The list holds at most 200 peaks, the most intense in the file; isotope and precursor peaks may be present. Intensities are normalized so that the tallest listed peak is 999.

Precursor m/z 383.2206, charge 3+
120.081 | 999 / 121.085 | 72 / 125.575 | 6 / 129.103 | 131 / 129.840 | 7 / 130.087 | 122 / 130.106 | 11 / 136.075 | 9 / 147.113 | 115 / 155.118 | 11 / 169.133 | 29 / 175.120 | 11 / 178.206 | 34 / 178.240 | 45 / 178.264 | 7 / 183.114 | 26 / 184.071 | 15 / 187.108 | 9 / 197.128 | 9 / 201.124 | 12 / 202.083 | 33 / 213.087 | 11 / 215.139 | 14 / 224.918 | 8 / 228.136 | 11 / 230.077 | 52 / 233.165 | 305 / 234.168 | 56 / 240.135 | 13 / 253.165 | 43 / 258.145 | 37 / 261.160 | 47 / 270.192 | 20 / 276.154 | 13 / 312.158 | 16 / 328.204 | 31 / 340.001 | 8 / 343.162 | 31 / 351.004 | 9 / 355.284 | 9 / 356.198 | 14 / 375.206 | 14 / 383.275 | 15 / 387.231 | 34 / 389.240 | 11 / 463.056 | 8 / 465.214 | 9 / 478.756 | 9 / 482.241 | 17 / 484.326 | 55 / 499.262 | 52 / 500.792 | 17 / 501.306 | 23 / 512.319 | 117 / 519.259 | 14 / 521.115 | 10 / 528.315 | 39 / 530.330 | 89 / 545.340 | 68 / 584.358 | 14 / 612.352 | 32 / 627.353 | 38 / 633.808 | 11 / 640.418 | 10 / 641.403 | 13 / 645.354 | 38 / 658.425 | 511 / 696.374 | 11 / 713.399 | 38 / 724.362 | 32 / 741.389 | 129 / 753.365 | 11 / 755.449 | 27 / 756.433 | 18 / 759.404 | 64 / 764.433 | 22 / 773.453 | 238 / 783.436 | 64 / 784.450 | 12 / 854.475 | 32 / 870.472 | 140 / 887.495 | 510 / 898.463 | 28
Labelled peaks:
y1 +K	147.113
y2 +E	276.154
y3 +L	389.240
y4 +R	545.340
y5 +L	658.425
y6 +D	773.453
y6^2	387.231
y7 +N	887.495
y8^2 +I	500.792
b2 +FI	261.160
b3 +N	375.206
y1-H2O	129.103
y1-NH3	130.087
y2-H2O	258.145
y4-NH3	528.315
y5-H2O	640.418
y5-NH3	641.403
y6-H2O	755.449
y6-NH3	756.433
y7-NH3	870.472
a2	233.165
int. ND-CO	202.083
int. IN	228.136
int. ND	230.077
int. LR	270.192
int. IND	343.162
int. LRL	383.275
int. NDLR	499.262
int. LRLE	512.319
immonium F	120.081
immonium F M+1	121.085
y1-H2O M+1	130.106
a2 M+1	234.168
Plausible peptides:
1) FINDLRLEK (very strong)
Modifications: none; Chemical formula: C52H86N14O15; Calculated mass: 1146.6397 Da; Matched intensity: 76%; Residues the ladder does not order: none

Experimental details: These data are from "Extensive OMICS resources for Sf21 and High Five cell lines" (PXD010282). The study's record names Spodoptera frugiperda and Trichoplusia ni. For digestion, trypsin was used. The software merged each recognised isotope cluster into one peak at charge 1.